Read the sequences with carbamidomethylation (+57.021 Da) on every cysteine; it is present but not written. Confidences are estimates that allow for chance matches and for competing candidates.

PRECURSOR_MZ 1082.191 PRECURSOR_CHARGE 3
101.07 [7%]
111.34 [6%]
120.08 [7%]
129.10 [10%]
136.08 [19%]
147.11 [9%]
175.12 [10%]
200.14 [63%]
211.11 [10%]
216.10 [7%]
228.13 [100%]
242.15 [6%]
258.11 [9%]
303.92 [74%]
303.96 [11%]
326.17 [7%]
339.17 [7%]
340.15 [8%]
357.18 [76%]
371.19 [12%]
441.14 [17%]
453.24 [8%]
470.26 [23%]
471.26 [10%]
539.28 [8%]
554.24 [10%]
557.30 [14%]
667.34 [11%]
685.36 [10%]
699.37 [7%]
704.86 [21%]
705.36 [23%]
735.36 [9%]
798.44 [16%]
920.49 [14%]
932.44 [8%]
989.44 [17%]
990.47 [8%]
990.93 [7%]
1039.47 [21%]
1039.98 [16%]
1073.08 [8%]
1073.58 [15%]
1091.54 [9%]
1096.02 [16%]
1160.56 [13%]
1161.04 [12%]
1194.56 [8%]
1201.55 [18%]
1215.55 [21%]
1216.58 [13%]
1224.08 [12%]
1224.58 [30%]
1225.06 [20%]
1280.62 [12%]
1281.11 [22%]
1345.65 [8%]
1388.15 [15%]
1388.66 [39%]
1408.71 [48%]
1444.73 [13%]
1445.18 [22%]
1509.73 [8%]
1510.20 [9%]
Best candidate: NLELSQIQEIVDCMYPVEYGKDSCIIK (confidence 90%)
Molecular formula: C141H226N34O47S3 | Monoisotopic mass: 3243.5502 Da | Backbone bonds with an ion: 11 of 26 | Source protein: cGMP-dependent protein kinase 1 (Prkg1, P0C605) | Organism: Mus musculus | Precursor neutral mass: 3243.551 Da | Residues whose order the peaks leave open: N1-L2, Q8-V11, D12-Y15, P16-Y19, G20-K21, D22-I26
Peak identities: 101.07 imm. Q, 129.10 y1-H2O, 136.08 imm. Y, 147.11 y1, 200.14 a2, 211.11 b2-NH3, 216.10 internal-SQ, 228.13 b2, 242.15 internal-QI, 258.11 internal-QE, 326.17 internal-PVE, 339.17 b3-H2O, 340.15 b3-NH3, 357.18 b3, 371.19 internal-IQE, 453.24 b4-NH3, 470.26 b4, 539.28 b5-H2O, 557.30 b5, 667.34 b6-H2O, 685.36 b6, 704.86 y12++, 705.36 y12++ isotope, 735.36 y6, 798.44 b7, 920.49 y8, 989.44 y16++, 1215.55 y20-NH3++, 1224.08 y20++, 1224.58 y20++ isotope, 1280.62 y21++, 1281.11 y21++ isotope, 1388.15 y23++, 1388.66 y23++ isotope, 1408.71 y12

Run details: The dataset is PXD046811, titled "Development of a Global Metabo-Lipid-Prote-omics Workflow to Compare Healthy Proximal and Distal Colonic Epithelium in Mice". Species sampled: Mus musculus. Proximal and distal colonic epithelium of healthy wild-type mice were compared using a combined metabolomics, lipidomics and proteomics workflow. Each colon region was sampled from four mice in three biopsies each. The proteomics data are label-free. Experimental condition: genotype: wild type; health: healthy. Peptides were generated by digestion with trypsin. These are HCD spectra acquired on Q Exactive HF-X.